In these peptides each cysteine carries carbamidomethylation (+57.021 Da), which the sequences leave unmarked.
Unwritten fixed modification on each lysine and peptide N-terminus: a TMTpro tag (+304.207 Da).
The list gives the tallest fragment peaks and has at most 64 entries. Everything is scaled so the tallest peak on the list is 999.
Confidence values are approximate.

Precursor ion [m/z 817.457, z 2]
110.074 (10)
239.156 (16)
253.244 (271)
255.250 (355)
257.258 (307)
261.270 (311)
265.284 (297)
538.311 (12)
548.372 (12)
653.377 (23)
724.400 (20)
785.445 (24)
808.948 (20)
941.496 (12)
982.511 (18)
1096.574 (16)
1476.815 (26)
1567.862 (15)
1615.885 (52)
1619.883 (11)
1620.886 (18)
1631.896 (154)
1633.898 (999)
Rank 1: SFLGNSADSK (probable)
Monoisotopic mass: 1632.8968 Da | Matched intensity: 36% | Neutral mass: 1632.899 Da | Stretches of unproven order: S1-L3, G4-A7, S9-K10
Annotation:
* 653.377 = y3
* 808.948 = prec-NH3 2+
* 982.511 = y7
* 1096.574 = b8
* 1633.898 = prec

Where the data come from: The sample was sourced from Cricetulus griseus. Recorded for this sample: run type: fraction series; strain: CHO-K1 GS; material: cells; extract: tryptic peptides, high pH reversed-phase fraction; fraction: fraction 3. Digest: trypsin. Source instrument: timsTOF Pro.